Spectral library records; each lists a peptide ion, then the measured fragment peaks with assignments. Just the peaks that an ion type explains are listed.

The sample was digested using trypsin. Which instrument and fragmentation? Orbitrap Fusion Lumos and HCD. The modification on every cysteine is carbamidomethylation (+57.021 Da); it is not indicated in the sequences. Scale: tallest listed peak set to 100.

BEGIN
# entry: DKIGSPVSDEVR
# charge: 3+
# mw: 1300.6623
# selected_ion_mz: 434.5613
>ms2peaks
[605.292 100] <y5>
[680.365 52] <b7-NH3>
[501.270 40] <b5>
[483.259 23] <b5-H2O>
[274.189 22] <y2>
[403.232 21] <y3>
[175.120 18] <y1>
[258.146 16] <int(IGS)>
[518.259 15] <y4>
[257.162 11] <y2-NH3>
[299.665 11] <b6++>
[598.323 9] <b6>
[169.134 8] <int(PV-CO)>
[251.123 8] <y4-NH3++>
[290.660 7] <b6-H2O++>
[704.360 7] <y6>
[396.226 6] <b4-H2O>
[197.129 6] <int(PV)>
[226.120 5] <b2-H2O>
[332.111 5] <int(SDE)>
[414.237 5] <b4>
[240.136 5] <int(IGS-H2O)>
[143.119 5] <int(IG-CO)>
[203.067 4] <int(SD)>
[244.131 4] <b2>
[580.309 4] <b6-H2O>
[158.093 4] <y1-NH3>
[340.686 3] <b7-NH3++>
[464.727 3] <y9-NH3++>
[587.281 3] <y5-H2O>
[392.206 3] <y7-H2O++>
[102.056 3] <immonium E>
[357.215 3] <b3>
[401.212 3] <y7++>
[171.114 3] <int(IG)>
[697.389 2] <b7>
END
Estimated probability: 0.99

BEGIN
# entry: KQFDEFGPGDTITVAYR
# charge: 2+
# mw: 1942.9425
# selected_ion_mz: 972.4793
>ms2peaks
[1149.593 100] <y11>
[1092.572 66] <y10>
[519.256 53] <b4>
[175.119 46] <y1>
[1296.661 42] <y12>
[823.469 37] <y7>
[240.135 31] <b2-NH3>
[409.221 28] <y3>
[239.151 25] <b2-H2O>
[609.337 24] <y5>
[963.979 23] <precursor-H2O++ isotope>
[795.371 22] <b6>
[1425.705 20] <y13>
[1687.802 19] <y15>
[648.301 19] <b5>
[257.162 19] <b2>
[404.231 17] <b3>
[338.184 15] <y2>
[1541.731 13] <y14 isotope>
[136.076 13] <immonium Y>
[963.477 12] <precursor-H2O++>
[1540.733 11] <y14>
[938.496 11] <y8>
[392.147 11] <int(FDE)>
[502.234 10] <b4-NH3>
[120.081 10] <immonium F>
[852.389 9] <b7>
[508.290 9] <y4>
[1121.492 8] <b10>
[630.289 8] <b5-H2O>
[995.519 7] <y9>
END
Estimated probability: 0.99

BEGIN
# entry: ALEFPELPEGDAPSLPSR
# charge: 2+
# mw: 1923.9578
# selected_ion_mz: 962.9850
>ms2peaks
[1125.555 100] <y11>
[314.172 33] <b3>
[1464.736 32] <y14>
[157.134 29] <a2>
[185.129 29] <b2>
[227.103 26] <int(PE)>
[340.187 26] <int(PEL)>
[727.410 24] <y7>
[120.081 19] <immonium F>
[359.204 16] <y3>
[656.373 12] <y6>
[732.871 11] <y14++>
[175.119 11] <y1>
[1238.637 10] <y12>
[899.459 9] <y9>
[201.123 8] <int(SL)>
[215.139 8] <int(LE-CO)>
[563.282 8] <y11++>
[374.172 7] <int(EFP)>
[800.421 7] <b7>
[1367.677 6] <y13>
[243.134 6] <int(LE)>
[687.337 5] <b6>
[199.108 5] <int(PE-CO)>
[169.097 5] <int(AP)>
[461.241 5] <b4>
[433.246 5] <a4>
[173.128 5] <int(SL-CO)>
[620.323 5] <y12++ isotope>
[619.822 5] <y12++>
[277.119 4] <int(EF)>
[211.144 4] <int(LP)>
[487.257 4] <int(LEFP)>
[284.124 4] <int(PEG)>
[183.149 4] <int(LP-CO)>
[772.423 4] <a7>
END
Estimated probability: 0.99